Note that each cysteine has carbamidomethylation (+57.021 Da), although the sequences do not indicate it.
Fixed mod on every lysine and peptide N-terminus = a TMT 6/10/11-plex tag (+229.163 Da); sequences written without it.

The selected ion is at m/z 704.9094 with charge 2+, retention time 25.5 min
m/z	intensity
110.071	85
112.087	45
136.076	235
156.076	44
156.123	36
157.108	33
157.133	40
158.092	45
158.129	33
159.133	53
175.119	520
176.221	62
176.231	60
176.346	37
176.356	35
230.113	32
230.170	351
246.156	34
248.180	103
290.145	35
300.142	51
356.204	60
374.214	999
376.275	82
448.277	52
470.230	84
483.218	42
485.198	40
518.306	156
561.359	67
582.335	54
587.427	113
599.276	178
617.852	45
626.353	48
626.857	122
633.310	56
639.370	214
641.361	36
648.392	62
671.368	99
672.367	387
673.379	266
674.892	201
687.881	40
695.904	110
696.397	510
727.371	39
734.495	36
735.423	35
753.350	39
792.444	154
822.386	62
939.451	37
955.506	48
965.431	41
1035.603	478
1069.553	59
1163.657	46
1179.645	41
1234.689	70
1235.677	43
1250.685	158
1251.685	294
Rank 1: KFWDQAR - secure
Monoisotopic mass: 1407.8029 Da
Error: +1.0 ppm
Backbone bonds with an ion: 5 of 6
Source protein: Elongation factor G (fusA, A0A6P1ZPD8)
Protein's organism: Oceanidesulfovibrio marinus
Observed mass: 1407.804 Da
Annotation:
175.119 → y1
246.156 → y2
374.214 → y3
822.386 → y6
587.427 → b1
734.495 → b2
1035.603 → b4
518.306 → b4^2
1163.657 → b5
582.335 → b5^2
1234.689 → b6
617.852 → b6^2
157.108 → y1-18
158.092 → y1-17
356.204 → y3-18
695.904 → p-18^2
696.397 → p-17^2
112.087 → imm R-17
230.170 → intact tag

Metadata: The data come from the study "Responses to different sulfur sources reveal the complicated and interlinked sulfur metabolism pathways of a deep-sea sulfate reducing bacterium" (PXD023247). The material is from Oceanidesulfovibrio marinus. Proteolytic enzyme: trypsin. Instrument = Q Exactive Plus; fragmentation = HCD.